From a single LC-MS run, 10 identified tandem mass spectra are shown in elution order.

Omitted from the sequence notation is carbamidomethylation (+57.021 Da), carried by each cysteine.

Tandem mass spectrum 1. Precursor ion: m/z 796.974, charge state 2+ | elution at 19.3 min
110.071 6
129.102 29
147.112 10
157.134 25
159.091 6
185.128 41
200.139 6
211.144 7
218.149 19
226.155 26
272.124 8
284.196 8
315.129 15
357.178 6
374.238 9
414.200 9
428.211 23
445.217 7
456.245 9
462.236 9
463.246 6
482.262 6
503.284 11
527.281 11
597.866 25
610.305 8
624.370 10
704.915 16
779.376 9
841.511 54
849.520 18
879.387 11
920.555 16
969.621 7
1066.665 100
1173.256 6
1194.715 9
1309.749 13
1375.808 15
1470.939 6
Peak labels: 147.112: y(1)+ +K | 218.149: y(2)+ +A | 374.238: y(4)+ +GV | 503.284: y(5)+ +E | 841.511: y(8)+ +PLK | 969.621: y(9)+ +K | 1066.665: y(10)+ +P | 1194.715: y(12)+ +GA | 597.866: y(12)++ | 1309.749: y(13)+ +D | 704.915: y(14)++ +V | 185.128: b(2)+ +AL | 284.196: b(3)+ +V | 456.245: b(5)+ +DG | 527.281: b(6)+ +A | 1375.808: b(14)+ | 129.102: y(1)-H2O+ | 200.139: y(2)-H2O+ | 157.134: a(2)+ | 211.144: int. PL | 226.155: int. PK | 272.124: int. VDG | 357.178: int. EGVA | 624.370: int. PLKEGV
Suggested sequence: ALVDGAPKPLKEGVAK (confidence 99%)
Explained intensity: 75%
Bonds covered: 11 of 15
Organism: Pseudoramibacter alactolyticus
Observed mass: 1591.933 Da

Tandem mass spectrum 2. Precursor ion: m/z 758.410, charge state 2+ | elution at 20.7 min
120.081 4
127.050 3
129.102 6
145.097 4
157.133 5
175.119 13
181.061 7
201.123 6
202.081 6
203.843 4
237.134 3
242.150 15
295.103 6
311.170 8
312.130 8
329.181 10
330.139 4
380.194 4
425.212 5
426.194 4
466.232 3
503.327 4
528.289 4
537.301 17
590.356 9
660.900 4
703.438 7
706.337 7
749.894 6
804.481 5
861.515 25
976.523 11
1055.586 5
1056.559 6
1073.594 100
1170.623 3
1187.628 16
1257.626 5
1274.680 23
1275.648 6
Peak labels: 175.119: y(1)+ +R | 503.327: y(4)+ +SIK | 590.356: y(5)+ +S | 703.438: y(6)+ +I | 804.481: y(7)+ +T | 861.515: y(8)+ +G | 976.523: y(9)+ +D | 1073.594: y(10)+ +P | 537.301: y(10)++ | 1187.628: y(11)+ +N | 1274.680: y(12)+ +S | 242.150: b(3)+ +GAI | 329.181: b(4)+ +S | 1055.586: y(10)-H2O+ | 1056.559: y(10)-NH3+ | 528.289: y(10)-H2O++ | 1170.623: y(11)-NH3+ | 1257.626: y(12)-NH3+ | 311.170: b(4)-H2O+ | 425.212: b(5)-H2O+ | 426.194: b(5)-NH3+ | 749.894: p-NH3++ | 201.123: int. IS | 202.081: int. SN
Suggested sequence: GAISNPDGTISSIKR (confidence 99%)
Explained intensity: 80%
Bonds covered: 10 of 14
Organism: Pseudoramibacter alactolyticus
Observed mass: 1514.805 Da

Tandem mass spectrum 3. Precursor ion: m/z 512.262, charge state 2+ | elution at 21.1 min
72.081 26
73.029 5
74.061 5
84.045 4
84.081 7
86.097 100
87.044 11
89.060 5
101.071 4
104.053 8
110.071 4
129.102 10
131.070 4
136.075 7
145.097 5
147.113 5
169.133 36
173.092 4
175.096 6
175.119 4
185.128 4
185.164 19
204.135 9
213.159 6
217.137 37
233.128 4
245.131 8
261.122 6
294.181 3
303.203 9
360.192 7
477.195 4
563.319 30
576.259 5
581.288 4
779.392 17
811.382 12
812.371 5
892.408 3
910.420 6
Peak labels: 147.113: y(1)+ +K | 204.135: y(2)+ +G | 303.203: y(3)+ +V | 563.319: y(5)+ +PY | 779.392: y(7)+ +TD | 245.131: b(2)+ +IM | 129.102: y(1)-H2O+ | 217.137: a(2)+ | 233.128: int. PY-CO | 261.122: int. PY | 360.192: int. PYV | 477.195: int. TDPY | 72.081: Imm-V | 74.061: Imm-T | 84.081: Imm-K-NH3 | 86.097: Imm-L/I | 104.053: Imm-M | 136.075: Imm-Y
Suggested sequence: IMTDPYVGK (confidence 99%)
Explained intensity: 66%
Bonds covered: 5 of 8
Organism: Pseudoramibacter alactolyticus
Observed mass: 1022.509 Da

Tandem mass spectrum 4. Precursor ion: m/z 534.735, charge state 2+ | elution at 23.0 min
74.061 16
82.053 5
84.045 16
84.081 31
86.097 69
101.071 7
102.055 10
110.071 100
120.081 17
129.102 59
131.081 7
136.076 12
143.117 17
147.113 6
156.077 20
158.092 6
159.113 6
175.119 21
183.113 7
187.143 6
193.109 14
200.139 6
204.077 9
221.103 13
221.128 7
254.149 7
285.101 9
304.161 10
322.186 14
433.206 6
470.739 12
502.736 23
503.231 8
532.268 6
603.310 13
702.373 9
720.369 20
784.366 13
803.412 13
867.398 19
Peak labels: 175.119: y(1)+ +R | 322.186: y(2)+ +F | 784.366: y(6)+ | 285.101: b(2)+ +HM[Oxidation] | 158.092: y(1)-NH3+ | 720.369: y(6)-CH4SO+ | 867.398: y(7)-CH4SO+ | 221.103: b(2)-CH4SO+ | 502.736: p-CH4SO++ | 84.045: Imm-E-H2O | 102.055: Imm-E | 110.071: Imm-H | 120.081: Imm-F
Suggested sequence: HM[Oxidation]SVM[Oxidation]EFR (confidence 90%)
Explained intensity: 42%
Bonds covered: 3 of 7
Organism: Pseudoramibacter alactolyticus
Observed mass: 1067.455 Da

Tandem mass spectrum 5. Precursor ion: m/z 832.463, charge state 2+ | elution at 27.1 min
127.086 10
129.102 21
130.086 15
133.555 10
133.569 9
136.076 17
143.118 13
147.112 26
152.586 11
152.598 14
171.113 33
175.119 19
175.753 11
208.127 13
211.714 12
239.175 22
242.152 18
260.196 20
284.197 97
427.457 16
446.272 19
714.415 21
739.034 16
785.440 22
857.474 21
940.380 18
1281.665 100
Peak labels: 147.112: y(1)+ +K | 260.196: y(2)+ +I | 714.415: y(6)+ | 785.440: y(7)+ +A | 1281.665: y(11)+ | 171.113: b(2)+ +VA | 284.197: b(3)+ +L | 129.102: y(1)-H2O+ | 130.086: y(1)-NH3+ | 143.118: a(2)+
Suggested sequence: VALVPDHFAPNKDIK (confidence 99%)
Explained intensity: 59%
Bonds covered: 7 of 14
Organism: Pseudoramibacter alactolyticus
Observed mass: 1662.911 Da

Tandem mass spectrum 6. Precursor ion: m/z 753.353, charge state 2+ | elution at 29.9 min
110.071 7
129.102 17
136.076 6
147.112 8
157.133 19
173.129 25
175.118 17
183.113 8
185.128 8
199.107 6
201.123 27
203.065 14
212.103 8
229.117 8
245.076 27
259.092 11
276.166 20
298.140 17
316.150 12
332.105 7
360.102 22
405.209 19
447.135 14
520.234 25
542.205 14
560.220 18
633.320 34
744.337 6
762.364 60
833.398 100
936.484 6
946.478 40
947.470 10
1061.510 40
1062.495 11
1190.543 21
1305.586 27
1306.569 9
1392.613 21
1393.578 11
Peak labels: 175.118: y(1)+ +R | 276.166: y(2)+ +T | 405.209: y(3)+ +E | 520.234: y(4)+ +D | 633.320: y(5)+ +I | 762.364: y(6)+ +E | 833.398: y(7)+ +A | 946.478: y(8)+ +L | 1061.510: y(9)+ +D | 1190.543: y(10)+ +E | 1305.586: y(11)+ +D | 1392.613: y(12)+ +S | 201.123: b(2)+ +LS | 316.150: b(3)+ +D | 560.220: b(5)+ +ED | 744.337: b(7)+ +LA | 183.113: b(2)-H2O+ | 298.140: b(3)-H2O+ | 542.205: b(5)-H2O+ | 173.129: a(2)+ | 157.133: int. LA-CO | 185.128: int. LA | 203.065: int. SD | 229.117: int. DL | 245.076: int. DE | 360.102: int. DED | 447.135: int. SDED
Suggested sequence: LSDEDLAEIDETR (confidence 99%)
Explained intensity: 85%
Bonds covered: 12 of 12
Organism: Pseudoramibacter alactolyticus
Observed mass: 1504.691 Da

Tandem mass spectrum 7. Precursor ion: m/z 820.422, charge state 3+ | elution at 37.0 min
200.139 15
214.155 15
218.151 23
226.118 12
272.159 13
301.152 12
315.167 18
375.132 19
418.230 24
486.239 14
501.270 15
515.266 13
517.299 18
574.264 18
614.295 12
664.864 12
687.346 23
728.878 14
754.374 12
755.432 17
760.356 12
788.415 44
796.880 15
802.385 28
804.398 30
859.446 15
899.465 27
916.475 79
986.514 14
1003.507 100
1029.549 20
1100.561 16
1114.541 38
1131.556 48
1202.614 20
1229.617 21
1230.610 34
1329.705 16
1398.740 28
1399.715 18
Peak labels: 218.151: y(2)+ +AK | 418.230: y(4)+ +AE | 517.299: y(5)+ +V | 788.415: y(8)+ +GDV | 859.446: y(9)+ +A | 916.475: y(10)+ +G | 1003.507: y(11)+ +S | 1131.556: y(12)+ +Q | 200.139: b(2)+ +AK | 315.167: b(3)+ +D | 574.264: b(5)+ +CV | 687.346: b(6)+ +L | 802.385: b(7)+ +D | 1029.549: b(9)+ +KV | 515.266: b(9)++ | 1100.561: b(10)+ +A | 1229.617: b(11)+ +E | 728.878: b(13)++ +VQ | 1114.541: y(12)-NH3+ | 375.132: int. DCV
Suggested sequence: AKDCVLDKVAEVQSGAGDVVAEAK (confidence 99%)
Explained intensity: 63%
Bonds covered: 16 of 23
Organism: Pseudoramibacter alactolyticus
Observed mass: 2458.244 Da

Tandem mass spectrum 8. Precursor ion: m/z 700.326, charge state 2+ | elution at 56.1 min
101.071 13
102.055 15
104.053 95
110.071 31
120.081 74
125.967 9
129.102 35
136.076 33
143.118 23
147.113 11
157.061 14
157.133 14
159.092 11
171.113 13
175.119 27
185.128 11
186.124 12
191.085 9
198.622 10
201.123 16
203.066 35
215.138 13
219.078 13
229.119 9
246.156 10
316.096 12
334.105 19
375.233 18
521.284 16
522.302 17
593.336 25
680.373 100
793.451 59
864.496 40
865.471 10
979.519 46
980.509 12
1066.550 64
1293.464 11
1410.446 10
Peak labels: 175.119: y(1)+ +R | 375.233: y(3)+ +LS | 522.302: y(4)+ +F | 593.336: y(5)+ +A | 680.373: y(6)+ +S | 793.451: y(7)+ +L | 864.496: y(8)+ +A | 979.519: y(9)+ +D | 1066.550: y(10)+ +S | 203.066: b(2)+ +SD | 334.105: b(3)+ +M | 316.096: b(3)-H2O+ | 157.133: int. AL-CO | 185.128: int. AL | 191.085: int. MS-CO | 201.123: int. LS | 219.078: int. MS | 104.053: Imm-M | 120.081: Imm-F
Suggested sequence: SDMSDALSAFLSR (confidence 90%)
Explained intensity: 68%
Bonds covered: 10 of 12
Organism: Pseudoramibacter alactolyticus
Observed mass: 1398.637 Da

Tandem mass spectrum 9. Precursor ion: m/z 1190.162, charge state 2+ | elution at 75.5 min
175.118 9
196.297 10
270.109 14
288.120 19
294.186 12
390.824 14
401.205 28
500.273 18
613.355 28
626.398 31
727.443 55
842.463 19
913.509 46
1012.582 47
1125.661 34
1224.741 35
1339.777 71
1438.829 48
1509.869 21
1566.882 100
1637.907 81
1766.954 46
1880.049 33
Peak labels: 175.118: y(1)+ +R | 626.398: y(5)+ | 727.443: y(6)+ +T | 842.463: y(7)+ +D | 913.509: y(8)+ +A | 1012.582: y(9)+ +V | 1125.661: y(10)+ +L | 1224.741: y(11)+ +V | 1339.777: y(12)+ +D | 1438.829: y(13)+ +V | 1509.869: y(14)+ +A | 1566.882: y(15)+ +G | 1637.907: y(16)+ +A | 1766.954: y(17)+ +E | 1880.049: y(18)+ +L | 288.120: b(3)+ +ASE | 401.205: b(4)+ +I | 500.273: b(5)+ +V | 613.355: b(6)+ +L | 270.109: b(3)-H2O+
Suggested sequence: ASEIVLEAGAVDVLVADTPQLLR (confidence 99%)
Explained intensity: 96%
Bonds covered: 17 of 22
Organism: Pseudoramibacter alactolyticus
Observed mass: 2378.309 Da

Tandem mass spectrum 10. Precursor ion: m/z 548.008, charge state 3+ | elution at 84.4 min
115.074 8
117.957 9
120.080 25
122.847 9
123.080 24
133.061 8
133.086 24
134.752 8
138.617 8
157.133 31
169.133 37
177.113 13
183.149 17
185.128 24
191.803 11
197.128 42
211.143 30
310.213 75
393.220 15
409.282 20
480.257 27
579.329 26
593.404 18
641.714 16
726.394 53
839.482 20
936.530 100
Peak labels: 393.220: y(3)+ +AFR | 480.257: y(4)+ +S | 579.329: y(5)+ +V | 726.394: y(6)+ +F | 839.482: y(7)+ +L | 936.530: y(8)+ +P | 185.128: b(2)+ +AL | 157.133: a(2)+ | 169.133: int. PV-CO | 183.149: int. IP-CO | 197.128: int. PV | 211.143: int. IP | 310.213: int. IPV | 409.282: int. PVLV | 120.080: Imm-F
Suggested sequence: ALIPVLVPLFVSAFR (confidence 98%)
Explained intensity: 78%
Bonds covered: 7 of 14
Organism: Pseudoramibacter alactolyticus
Observed mass: 1641.002 Da

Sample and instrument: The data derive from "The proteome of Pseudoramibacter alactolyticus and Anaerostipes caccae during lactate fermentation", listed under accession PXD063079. Species listed for the study: Anaerostipes caccae and Pseudoramibacter alactolyticus. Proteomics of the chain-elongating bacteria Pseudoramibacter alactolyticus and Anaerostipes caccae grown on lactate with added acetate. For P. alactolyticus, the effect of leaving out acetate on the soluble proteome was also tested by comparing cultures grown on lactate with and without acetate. Conditions of this sample: material: cells; time: mid-exponential phase. Proteolysis: trypsin. The instrument was Q Exactive, and the fragmentation method was HCD.